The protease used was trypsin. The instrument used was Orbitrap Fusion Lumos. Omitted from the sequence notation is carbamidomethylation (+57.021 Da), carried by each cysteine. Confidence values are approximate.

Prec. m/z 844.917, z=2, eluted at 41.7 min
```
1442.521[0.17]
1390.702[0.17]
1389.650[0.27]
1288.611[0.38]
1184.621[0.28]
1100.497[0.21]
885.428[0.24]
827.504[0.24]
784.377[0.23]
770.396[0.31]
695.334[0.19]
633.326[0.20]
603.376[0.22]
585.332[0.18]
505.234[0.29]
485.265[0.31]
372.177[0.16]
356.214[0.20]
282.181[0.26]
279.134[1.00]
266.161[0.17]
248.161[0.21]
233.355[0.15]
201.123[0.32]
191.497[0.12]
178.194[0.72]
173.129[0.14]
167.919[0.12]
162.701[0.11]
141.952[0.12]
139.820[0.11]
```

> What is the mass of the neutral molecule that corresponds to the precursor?
Neutral mass = 2 × (m/z − 1.00728) = 1687.819 Da.

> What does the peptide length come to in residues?
A total of 15 residues.

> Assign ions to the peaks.
y2 = 279.134, y11 = 1288.611, b2 = 201.123, y6 = 770.396, y4 = 505.234, b11 = 1184.621, y12 = 1389.650, b3-H2O = 282.181, y5 = 633.326, y12++ = 695.334, internal HK = 266.161, a2 = 173.129

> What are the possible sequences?
1. LSVTSTCGLHKPEPY	99%